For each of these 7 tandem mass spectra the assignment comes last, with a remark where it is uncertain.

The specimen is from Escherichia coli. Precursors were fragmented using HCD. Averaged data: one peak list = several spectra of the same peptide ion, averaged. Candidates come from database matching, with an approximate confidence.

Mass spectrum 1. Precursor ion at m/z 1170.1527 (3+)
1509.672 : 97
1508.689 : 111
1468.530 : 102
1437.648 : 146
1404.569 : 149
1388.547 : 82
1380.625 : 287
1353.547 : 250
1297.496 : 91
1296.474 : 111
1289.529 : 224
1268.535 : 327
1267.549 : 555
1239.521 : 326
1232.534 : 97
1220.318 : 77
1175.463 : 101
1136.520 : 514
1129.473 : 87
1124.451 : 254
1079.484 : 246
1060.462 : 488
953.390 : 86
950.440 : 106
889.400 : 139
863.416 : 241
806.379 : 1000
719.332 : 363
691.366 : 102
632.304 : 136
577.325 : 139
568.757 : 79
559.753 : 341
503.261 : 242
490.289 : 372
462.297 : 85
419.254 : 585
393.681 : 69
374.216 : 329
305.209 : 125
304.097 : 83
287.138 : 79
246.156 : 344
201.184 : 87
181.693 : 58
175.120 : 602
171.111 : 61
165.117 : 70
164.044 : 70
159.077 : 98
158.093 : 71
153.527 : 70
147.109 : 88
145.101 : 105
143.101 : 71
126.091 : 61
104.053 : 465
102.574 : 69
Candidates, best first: {"(itraq8)-NASNDGSEGMLGAGTGMDAN(deam)GGN(deam)GNM(ox)SSEEQAR": "high"}
Peak labels: 104.053 is immonium M; 158.093 is y1-NH3; 159.077 is int. AS; 171.111 is int. LG; 175.120 is y1; 246.156 is y2; 287.138 is int. GAGT; 304.097 is int. GMD; 305.209 is intact tag; 374.216 is y3; 419.254 is b1; 462.297 is a2; 490.289 is b2; 503.261 is y4; 577.325 is b3; 632.304 is y5; 691.366 is b4; 719.332 is y6; 806.379 is b5; 863.416 is b6; 889.400 is y8-CH4SO; 950.440 is b7; 953.390 is y8; 1060.462 is y10-CH4SO; 1079.484 is b8; 1124.451 is y10; 1136.520 is b9; 1239.521 is y11; 1267.549 is b10; 1268.535 is b10 13C; 1289.529 is y13-CH4SO; 1296.474 is y12; 1297.496 is y12 13C; 1353.547 is y13; 1380.625 is b11; 1404.569 is y14-CH4SO; 1437.648 is b12; 1468.530 is y14; 1508.689 is b13; 1509.672 is b13 13C

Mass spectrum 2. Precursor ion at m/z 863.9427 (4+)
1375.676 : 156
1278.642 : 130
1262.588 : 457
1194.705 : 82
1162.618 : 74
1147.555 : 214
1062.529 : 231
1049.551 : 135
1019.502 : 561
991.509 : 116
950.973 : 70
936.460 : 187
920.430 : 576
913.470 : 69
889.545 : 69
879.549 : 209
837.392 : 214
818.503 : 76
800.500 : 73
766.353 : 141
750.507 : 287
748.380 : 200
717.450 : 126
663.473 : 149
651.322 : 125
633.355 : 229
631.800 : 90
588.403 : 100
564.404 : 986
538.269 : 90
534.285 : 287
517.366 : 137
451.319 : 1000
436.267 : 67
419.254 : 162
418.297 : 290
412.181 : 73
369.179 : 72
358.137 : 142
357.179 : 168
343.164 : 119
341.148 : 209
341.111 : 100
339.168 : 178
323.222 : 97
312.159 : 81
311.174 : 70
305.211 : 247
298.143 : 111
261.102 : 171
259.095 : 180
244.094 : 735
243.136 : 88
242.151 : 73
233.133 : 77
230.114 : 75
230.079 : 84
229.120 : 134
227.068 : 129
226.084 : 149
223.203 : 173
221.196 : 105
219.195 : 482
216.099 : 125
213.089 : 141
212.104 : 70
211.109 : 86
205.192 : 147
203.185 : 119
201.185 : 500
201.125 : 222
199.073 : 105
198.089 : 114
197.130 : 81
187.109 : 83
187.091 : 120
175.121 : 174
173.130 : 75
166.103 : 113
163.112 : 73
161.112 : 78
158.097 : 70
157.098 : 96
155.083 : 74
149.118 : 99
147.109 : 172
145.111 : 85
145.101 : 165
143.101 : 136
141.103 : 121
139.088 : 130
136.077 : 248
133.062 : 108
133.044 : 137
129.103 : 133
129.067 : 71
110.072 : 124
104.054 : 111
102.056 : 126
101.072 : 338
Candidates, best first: {"(itraq8)-NDVDDGVQDIQNDVN(deam)QLADSLESVLK(itraq8)": "low", "(itraq8)-NDVDDGVQDIQN(deam)DVNQLADSLESVLK(itraq8)": "low"}
Localization is not certain.
Peak labels for the leading candidate: 101.072 is immonium Q; 102.056 is immonium E; 305.211 is intact tag; 343.164 is int. VQD; 357.179 is int. QDI; 358.137 is int. QND; 419.254 is b1; 451.319 is y1; 534.285 is b2; 564.404 is y2; 633.355 is b3; 663.473 is y3; 748.380 is b4; 750.507 is y4; 879.549 is y5; 920.430 is b6; 991.509 is a7; 1019.502 is b7; 1147.555 is b8; 1194.705 is y8; 1262.588 is b9; 1375.676 is b10

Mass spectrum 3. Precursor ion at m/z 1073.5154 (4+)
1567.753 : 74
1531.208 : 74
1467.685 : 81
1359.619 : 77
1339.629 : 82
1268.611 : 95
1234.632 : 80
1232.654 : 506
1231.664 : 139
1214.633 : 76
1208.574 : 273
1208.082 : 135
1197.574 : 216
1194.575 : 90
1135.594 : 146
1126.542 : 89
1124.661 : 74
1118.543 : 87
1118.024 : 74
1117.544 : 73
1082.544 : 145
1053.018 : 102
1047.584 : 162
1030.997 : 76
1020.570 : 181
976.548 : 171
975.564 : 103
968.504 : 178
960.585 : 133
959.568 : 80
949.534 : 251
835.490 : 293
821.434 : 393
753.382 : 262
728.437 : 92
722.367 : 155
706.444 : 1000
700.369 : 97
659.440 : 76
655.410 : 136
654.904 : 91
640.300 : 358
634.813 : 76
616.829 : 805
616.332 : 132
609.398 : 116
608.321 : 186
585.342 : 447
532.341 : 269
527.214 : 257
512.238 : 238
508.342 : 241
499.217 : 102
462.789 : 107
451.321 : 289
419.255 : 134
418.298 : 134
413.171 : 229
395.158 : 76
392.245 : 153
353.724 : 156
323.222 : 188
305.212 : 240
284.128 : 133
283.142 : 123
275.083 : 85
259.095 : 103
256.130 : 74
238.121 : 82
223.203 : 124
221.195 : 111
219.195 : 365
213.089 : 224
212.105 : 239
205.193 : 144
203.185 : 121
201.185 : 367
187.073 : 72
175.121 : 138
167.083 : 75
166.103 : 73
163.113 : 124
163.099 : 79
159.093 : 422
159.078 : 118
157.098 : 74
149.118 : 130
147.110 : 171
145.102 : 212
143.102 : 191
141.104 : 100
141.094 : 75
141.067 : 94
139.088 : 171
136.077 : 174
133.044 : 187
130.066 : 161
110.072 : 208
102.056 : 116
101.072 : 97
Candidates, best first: {"(itraq8)-SSEGGVFNN(deam)AAQVWNHTFYWNC(cam)LAPN(deam)AGGEPTGK(itraq8)": "high", "(itraq8)-SSEGGVFN(deam)NAAQVWNHTFYWNC(cam)LAPN(deam)AGGEPTGK(itraq8)": "very low", "(itraq8)-SSEGGVFNN(deam)AAQVWNHTFYWN(deam)C(cam)LAPNAGGEPTGK(itraq8)": "very low"}
Localization is not certain.
Peak labels for the leading candidate: 101.072 is immonium Q; 102.056 is immonium E; 110.072 is immonium H; 133.044 is immonium C(cam); 136.077 is immonium Y; 141.067 is int. TG-H2O; 157.098 is int. GV; 159.078 is int. TG; 159.093 is immonium W; 187.073 is int. EG; 213.089 is int. PN(deam); 238.121 is int. PTG-H2O; 256.130 is int. PTG; 275.083 is int. NC(cam); 284.128 is int. APN(deam); 305.212 is intact tag; 353.724 is y4++; 392.245 is b1; 451.321 is y1; 508.342 is y2; 527.214 is int. PN(deam)AGGE; 608.321 is b3; 609.398 is y3; 616.829 is y10++; 700.369 is y12-NH3++; 706.444 is y4; 722.367 is b5; 821.434 is b6; 835.490 is y5; 949.534 is y7; 968.504 is b7; 1020.570 is y8; 1053.018 is b17++; 1082.544 is b8; 1118.024 is b18-NH3++; 1118.543 is b18-NH3++ 13C; 1126.542 is b18++; 1135.594 is y9; 1197.574 is b9; 1208.082 is b19++; 1208.574 is b19++ 13C; 1214.633 is y10-H2O; 1232.654 is y10; 1268.611 is b10

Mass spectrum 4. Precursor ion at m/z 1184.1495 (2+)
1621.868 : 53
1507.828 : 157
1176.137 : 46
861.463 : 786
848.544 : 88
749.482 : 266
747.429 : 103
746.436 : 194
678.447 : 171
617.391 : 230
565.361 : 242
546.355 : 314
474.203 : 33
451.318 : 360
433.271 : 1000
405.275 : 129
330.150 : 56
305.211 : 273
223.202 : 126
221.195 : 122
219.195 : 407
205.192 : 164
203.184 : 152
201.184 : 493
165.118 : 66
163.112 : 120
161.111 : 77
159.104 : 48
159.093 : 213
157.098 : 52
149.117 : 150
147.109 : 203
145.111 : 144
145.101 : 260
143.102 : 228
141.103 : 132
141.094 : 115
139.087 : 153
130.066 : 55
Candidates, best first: {"(itraq8)-QLAEDPFNNWVALNK(itraq8)": "very high"}
Peak labels: 159.093 is immonium W; 305.211 is intact tag; 405.275 is a1; 433.271 is b1; 451.318 is y1; 474.203 is int. DPFN; 546.355 is b2; 565.361 is y2; 617.391 is b3; 678.447 is y3; 746.436 is b4; 747.429 is b4 13C; 749.482 is y4; 848.544 is y5; 861.463 is b5; 1621.868 is y11

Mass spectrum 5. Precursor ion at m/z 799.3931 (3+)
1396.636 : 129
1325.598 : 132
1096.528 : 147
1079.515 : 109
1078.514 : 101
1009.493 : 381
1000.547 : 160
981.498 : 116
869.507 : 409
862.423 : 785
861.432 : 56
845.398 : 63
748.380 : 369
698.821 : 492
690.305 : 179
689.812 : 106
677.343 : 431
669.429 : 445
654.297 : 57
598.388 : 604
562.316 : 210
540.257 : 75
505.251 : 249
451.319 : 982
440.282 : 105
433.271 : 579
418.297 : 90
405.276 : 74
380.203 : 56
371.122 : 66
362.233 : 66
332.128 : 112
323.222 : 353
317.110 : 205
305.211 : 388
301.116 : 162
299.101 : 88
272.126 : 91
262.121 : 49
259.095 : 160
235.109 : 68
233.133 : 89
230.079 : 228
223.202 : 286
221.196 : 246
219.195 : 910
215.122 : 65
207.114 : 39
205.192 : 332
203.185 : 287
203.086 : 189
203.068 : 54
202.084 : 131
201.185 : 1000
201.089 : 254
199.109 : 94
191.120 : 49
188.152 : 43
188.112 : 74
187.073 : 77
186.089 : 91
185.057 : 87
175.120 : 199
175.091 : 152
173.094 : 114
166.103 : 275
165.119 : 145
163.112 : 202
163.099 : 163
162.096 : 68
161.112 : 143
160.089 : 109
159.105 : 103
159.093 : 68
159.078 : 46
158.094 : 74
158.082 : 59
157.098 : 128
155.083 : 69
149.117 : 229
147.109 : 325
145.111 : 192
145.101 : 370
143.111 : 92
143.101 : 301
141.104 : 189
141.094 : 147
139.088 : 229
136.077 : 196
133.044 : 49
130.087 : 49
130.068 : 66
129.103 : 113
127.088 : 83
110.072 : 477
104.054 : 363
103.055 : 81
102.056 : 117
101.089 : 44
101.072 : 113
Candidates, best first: {"(itraq8)-QEDANFSNN(deam)AMAEAFK(itraq8)": "low", "(itraq8)-QEDANFSN(deam)NAMAEAFK(itraq8)": "low"}
Localization is not certain.
Peak labels for the leading candidate: 101.072 is immonium Q; 102.056 is immonium E; 104.054 is immonium M; 272.126 is int. AEA; 299.101 is int. SNN(deam)-H2O; 301.116 is int. DAN; 305.211 is intact tag; 317.110 is int. SNN(deam); 332.128 is int. MAE; 405.276 is a1; 433.271 is b1; 451.319 is y1; 562.316 is b2; 598.388 is y2; 669.429 is y3; 677.343 is b3; 748.380 is b4; 845.398 is b5-NH3; 862.423 is b5; 869.507 is y5; 981.498 is a6; 1000.547 is y6; 1009.493 is b6; 1078.514 is b7-H2O; 1079.515 is b7-H2O 13C; 1096.528 is b7; 1325.598 is b9; 1396.636 is b10

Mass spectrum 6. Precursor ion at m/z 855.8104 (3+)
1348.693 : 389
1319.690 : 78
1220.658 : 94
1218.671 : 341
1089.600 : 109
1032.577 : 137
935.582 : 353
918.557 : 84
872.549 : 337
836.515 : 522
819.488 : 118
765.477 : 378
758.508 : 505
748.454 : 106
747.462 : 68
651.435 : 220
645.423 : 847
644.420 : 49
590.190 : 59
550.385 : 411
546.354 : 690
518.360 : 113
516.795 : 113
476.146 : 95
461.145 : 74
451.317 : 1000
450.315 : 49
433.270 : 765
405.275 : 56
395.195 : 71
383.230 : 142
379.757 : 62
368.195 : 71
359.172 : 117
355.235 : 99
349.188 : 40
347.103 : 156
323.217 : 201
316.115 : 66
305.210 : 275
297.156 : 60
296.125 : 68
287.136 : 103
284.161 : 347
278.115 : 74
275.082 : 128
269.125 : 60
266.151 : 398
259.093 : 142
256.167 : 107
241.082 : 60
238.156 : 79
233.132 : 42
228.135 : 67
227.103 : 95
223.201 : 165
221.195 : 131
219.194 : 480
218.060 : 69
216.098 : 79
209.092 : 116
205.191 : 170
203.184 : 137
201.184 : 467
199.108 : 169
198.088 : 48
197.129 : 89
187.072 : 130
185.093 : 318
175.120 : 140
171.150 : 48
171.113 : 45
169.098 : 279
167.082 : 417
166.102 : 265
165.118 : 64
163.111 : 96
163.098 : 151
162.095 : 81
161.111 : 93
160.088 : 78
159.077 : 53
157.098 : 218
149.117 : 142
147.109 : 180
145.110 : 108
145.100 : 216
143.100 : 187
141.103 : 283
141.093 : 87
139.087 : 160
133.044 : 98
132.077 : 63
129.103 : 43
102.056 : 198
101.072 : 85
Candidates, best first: {"(itraq8)-QIVLNC(cam)GEEPSVVANTVK(itraq8)": "very high"}
Peak labels: 101.072 is immonium Q; 102.056 is immonium E; 133.044 is immonium C(cam); 157.098 is int. PS-CO; 159.077 is int. GE-CO; 167.082 is int. PS-H2O; 171.113 is int. VA; 185.093 is int. PS; 187.072 is int. GE; 198.088 is int. NT-H2O; 199.108 is int. EP-CO; 209.092 is int. EP-H2O; 216.098 is int. NT; 218.060 is int. C(cam)G; 227.103 is int. EP; 228.135 is int. LN; 241.082 is int. EE-H2O; 259.093 is int. EE; 266.151 is int. PSV-H2O; 269.125 is int. ANT-H2O; 275.082 is int. NC(cam); 284.161 is int. PSV; 287.136 is int. ANT; 305.210 is intact tag; 316.115 is int. GEE; 347.103 is int. C(cam)GE; 383.230 is int. PSVV; 405.275 is a1; 433.270 is b1; 451.317 is y1; 461.145 is int. NC(cam)GE; 476.146 is int. C(cam)GEE; 518.360 is a2; 546.354 is b2; 550.385 is y2; 645.423 is b3; 651.435 is y3; 747.462 is y4-H2O; 748.454 is y4-NH3; 758.508 is b4; 765.477 is y4; 819.488 is y5-NH3; 836.515 is y5; 872.549 is b5; 918.557 is y6-NH3; 935.582 is y6; 1032.577 is b6; 1089.600 is b7

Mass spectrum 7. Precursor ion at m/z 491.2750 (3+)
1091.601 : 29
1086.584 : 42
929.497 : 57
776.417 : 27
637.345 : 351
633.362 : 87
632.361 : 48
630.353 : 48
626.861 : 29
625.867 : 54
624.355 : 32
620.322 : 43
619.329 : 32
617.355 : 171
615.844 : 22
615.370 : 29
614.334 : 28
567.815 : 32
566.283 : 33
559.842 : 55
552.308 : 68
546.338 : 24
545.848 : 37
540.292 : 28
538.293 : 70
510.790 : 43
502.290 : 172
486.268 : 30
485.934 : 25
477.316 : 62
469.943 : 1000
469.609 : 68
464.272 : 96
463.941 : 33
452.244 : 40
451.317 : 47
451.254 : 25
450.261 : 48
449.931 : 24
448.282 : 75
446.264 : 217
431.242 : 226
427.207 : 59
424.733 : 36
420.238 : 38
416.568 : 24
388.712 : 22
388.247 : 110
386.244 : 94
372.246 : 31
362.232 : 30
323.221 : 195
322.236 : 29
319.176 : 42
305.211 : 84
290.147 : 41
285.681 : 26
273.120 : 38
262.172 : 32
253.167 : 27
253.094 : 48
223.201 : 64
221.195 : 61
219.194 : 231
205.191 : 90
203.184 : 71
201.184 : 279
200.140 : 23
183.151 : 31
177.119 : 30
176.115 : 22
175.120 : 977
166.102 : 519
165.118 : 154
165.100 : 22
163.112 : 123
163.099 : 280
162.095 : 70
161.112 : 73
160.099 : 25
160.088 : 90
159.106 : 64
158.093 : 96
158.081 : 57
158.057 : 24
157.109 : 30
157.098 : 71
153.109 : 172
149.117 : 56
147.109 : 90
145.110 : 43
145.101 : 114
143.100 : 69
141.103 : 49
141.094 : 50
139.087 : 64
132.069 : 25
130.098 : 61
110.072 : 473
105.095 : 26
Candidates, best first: {"(itraq8)-M(ox)NIRPLHDR": "very high"}
Peak labels: 110.072 is immonium H; 157.109 is y1-H2O; 158.093 is y1-NH3; 175.120 is y1; 273.120 is y2-NH3; 290.147 is y2; 305.211 is intact tag; 319.176 is y5++; 388.712 is y6-NH3++; 427.207 is y3; 469.943 is parent-CH4SO+++; 502.290 is b2-CH4SO; 510.790 is y8++; 538.293 is a2; 540.292 is y4; 615.370 is b3-CH4SO; 619.329 is y5-H2O; 620.322 is y5-NH3; 637.345 is y5; 776.417 is y6-NH3